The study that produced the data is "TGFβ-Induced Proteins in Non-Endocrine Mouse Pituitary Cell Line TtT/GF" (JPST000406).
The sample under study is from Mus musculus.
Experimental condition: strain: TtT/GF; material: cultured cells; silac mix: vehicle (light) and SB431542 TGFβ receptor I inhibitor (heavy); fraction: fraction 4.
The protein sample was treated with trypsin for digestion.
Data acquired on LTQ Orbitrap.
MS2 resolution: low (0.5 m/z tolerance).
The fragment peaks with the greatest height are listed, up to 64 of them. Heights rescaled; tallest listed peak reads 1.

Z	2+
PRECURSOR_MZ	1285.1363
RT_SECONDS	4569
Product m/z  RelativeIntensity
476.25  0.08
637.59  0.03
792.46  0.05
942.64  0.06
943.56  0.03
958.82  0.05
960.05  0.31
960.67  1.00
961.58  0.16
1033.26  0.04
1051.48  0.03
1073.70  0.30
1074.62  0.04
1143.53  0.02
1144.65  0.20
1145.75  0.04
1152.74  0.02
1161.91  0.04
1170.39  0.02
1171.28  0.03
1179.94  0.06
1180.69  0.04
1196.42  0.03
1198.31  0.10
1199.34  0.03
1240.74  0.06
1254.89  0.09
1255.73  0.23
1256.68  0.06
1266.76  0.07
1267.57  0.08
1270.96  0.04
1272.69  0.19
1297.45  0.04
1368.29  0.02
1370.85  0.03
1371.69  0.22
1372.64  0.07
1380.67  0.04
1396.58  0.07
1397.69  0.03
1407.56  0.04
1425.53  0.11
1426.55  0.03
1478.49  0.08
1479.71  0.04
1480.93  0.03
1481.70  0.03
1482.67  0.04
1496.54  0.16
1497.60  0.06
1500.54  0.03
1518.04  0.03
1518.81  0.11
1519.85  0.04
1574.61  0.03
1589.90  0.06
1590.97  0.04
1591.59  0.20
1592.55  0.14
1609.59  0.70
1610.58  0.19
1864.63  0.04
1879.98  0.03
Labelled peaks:
476.25 y4+
792.46 y8+
960.67 y10+
1073.70 y11+
1144.65 y12+
1272.69 y13+
1371.69 y14+
1518.81 y15+
1589.90 y16+
1198.31 b10+
1297.45 b11+
1425.53 b12+
1496.54 b13+
1609.59 b14+
1864.63 b17+
1255.73 y13-NH3+
1033.26 b9-H2O+
1407.56 b12-H2O+
1478.49 b13-H2O+
1591.59 b14-H2O+
1170.39 a10+
961.58 y10+ M+1
1074.62 y11+ M+1
1145.75 y12+ M+1
1199.34 b10+ M+1
1256.68 y13-NH3+ M+1
1372.64 y14+ M+1
1426.55 b12+ M+1
1497.60 b13+ M+1
1519.85 y15+ M+1
1590.97 y16+ M+1
1592.55 b14-H2O+ M+1
1610.58 b14+ M+1
Peptide call: TQC(cam)TAEC(cam)EAFVQALPASGTAPLLK(+6)
How sure: strong
Competing matches: none
Elemental formula: C104[13C]6H179N29O37S2; Precursor mass error: -3.1 ppm; Share of listed intensity explained: 76%; Bonds covered: 10 of 23; Taxon: Mus musculus; Measured neutral mass: 2568.258 Da; Order taken from the database: T1-E8, P15-A16, G18-A20, P21-K24